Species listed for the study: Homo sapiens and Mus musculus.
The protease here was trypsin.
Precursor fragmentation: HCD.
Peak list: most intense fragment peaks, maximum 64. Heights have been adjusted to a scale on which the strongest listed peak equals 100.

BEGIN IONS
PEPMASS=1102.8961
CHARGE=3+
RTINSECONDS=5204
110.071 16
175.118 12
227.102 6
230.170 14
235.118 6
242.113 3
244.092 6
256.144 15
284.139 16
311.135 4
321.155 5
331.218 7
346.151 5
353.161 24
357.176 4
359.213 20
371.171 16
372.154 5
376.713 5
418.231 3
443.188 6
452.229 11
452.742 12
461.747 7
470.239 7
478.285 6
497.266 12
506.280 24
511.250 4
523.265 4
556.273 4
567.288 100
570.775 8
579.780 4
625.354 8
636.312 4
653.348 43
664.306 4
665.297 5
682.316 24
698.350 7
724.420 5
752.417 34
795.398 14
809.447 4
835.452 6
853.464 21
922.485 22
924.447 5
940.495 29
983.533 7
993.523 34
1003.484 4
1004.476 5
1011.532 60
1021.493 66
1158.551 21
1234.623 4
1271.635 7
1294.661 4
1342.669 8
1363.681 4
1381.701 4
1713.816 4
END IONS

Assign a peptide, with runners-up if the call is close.
(tmt)-EFFVTSAPWSVIDQQAIHPELN(deam)GATYR (prob. 99%)

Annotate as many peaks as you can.
imm(H): 110.071
y1: 175.118
internal-PE: 227.102
tag ion: 230.170
internal-HP: 235.118
internal-DQ: 244.092
internal-PW-CO: 256.144
internal-PW: 284.139
y2-NH3: 321.155
a1: 331.218
internal-PWS-H2O: 353.161
internal-IDQ: 357.176
b1: 359.213
internal-PWS: 371.171
internal-DQQA: 443.188
internal-PWSV: 470.239
a2: 478.285
b2: 506.280
y9 2+: 511.250
y5: 567.288
y10-H2O 2+: 570.775
y10 2+: 579.780
a3: 625.354
b3: 653.348
y6-H2O: 664.306
y6: 682.316
internal-PWSVID: 698.350
a4: 724.420
b4: 752.417
y7: 795.398
b5-H2O: 835.452
b5: 853.464
b6-H2O: 922.485
y8: 924.447
b6: 940.495
a7: 983.533
b7-H2O: 993.523
y9-H2O: 1003.484
y9-NH3: 1004.476
b7: 1011.532
y9: 1021.493
y10: 1158.551
y11: 1271.635
b9: 1294.661
y12: 1342.669
b10-H2O: 1363.681
b10: 1381.701
y15: 1713.816